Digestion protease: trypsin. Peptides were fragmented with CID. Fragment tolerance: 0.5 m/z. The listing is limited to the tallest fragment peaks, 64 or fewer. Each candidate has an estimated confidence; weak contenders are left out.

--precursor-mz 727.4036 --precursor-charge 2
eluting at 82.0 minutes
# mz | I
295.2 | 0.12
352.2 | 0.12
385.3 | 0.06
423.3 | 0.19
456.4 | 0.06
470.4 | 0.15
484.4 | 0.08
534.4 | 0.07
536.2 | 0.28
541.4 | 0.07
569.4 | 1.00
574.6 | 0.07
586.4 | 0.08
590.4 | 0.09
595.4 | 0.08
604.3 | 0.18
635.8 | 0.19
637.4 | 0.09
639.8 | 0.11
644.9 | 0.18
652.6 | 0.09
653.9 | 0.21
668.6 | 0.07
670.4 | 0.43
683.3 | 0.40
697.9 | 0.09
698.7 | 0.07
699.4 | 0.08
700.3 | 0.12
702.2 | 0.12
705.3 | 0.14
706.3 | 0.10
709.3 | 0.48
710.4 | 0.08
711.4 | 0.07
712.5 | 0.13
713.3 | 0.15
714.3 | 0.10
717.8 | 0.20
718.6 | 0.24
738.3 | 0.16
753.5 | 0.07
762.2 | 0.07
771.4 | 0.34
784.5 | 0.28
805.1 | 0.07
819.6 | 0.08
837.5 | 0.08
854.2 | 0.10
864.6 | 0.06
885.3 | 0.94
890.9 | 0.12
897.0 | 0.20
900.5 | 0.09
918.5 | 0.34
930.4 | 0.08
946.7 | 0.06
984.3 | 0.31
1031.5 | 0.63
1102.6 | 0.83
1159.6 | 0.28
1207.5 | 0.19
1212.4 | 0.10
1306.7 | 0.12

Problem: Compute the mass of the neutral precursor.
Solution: 1452.793 Da, i.e. (m/z − 1.00728) × 2.

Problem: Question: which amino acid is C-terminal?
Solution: E (glutamate).

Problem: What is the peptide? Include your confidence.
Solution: LKEVVTTFLAGFE (prob. 99%)

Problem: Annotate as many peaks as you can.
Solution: 295.2 -> y2+, 352.2 -> y3+, 536.2 -> y5+, 541.4 -> a5+, 569.4 -> b5+, 653.9 -> b12++, 670.4 -> b6+, 683.3 -> y6+, 718.6 -> parent-H2O++, 753.5 -> b7-H2O+, 771.4 -> b7+, 784.5 -> y7+, 885.3 -> y8+, 900.5 -> b8-H2O+, 918.5 -> b8+, 984.3 -> y9+, 1031.5 -> b9+, 1102.6 -> b10+, 1159.6 -> b11+, 1306.7 -> b12+

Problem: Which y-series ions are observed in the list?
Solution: y2, y3, y5, y6, y7, y8 and y9.

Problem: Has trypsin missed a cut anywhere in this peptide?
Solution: Number missed: 1, directly after K2.